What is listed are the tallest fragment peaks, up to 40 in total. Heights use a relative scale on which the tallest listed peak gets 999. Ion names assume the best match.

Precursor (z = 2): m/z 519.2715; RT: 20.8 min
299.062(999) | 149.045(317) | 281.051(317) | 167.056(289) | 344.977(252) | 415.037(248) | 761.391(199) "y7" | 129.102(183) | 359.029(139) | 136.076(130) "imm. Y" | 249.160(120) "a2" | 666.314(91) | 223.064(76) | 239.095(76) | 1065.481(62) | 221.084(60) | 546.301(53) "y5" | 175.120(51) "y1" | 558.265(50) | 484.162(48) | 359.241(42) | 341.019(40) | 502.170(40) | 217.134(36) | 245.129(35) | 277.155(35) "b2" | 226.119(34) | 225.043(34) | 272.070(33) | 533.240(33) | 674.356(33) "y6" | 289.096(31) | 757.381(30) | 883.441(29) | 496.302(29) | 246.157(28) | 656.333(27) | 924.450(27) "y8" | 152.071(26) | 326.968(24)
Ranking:
* LYSQSVQGR 90%
Monoisotopic mass: 1036.5302 Da
Error: -1.6 ppm
Share of listed intensity explained: 15%
Cleavages seen: 5 of 8
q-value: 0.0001
Protein's organism: Dicentrarchus labrax
Neutral mass: 1036.528 Da
Residues whose order the peaks leave open: S5-G8

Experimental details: Derived from Dicentrarchus labrax. enzyme=trypsin. Instrument = Orbitrap Exploris 480.